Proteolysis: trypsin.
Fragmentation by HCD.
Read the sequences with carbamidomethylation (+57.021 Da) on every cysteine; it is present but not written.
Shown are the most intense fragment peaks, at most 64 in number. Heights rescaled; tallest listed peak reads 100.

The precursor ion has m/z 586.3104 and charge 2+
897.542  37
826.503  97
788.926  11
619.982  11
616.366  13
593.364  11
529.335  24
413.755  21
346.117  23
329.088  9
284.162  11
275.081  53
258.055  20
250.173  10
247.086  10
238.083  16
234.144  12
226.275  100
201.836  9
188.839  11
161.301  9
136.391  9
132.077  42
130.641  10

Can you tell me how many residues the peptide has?
Peptide length = 11 residues.

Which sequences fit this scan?
* NCAPLSPVVSK (0.99)

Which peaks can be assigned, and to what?
234.144  y2
247.086  a2
258.055  b2-17
275.081  b2
284.162  internal SPV
329.088  b3-17
346.117  b3
413.755  y8^2+
529.335  y5
593.364  internal PLSPVV
616.366  y6
826.503  y8
897.542  y9

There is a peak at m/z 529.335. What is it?
m/z 529.335 corresponds to y5, i.e. the last 5 residues (PVVSK), charge 1+.

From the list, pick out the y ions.
y2, y5, y6, y8 and y9.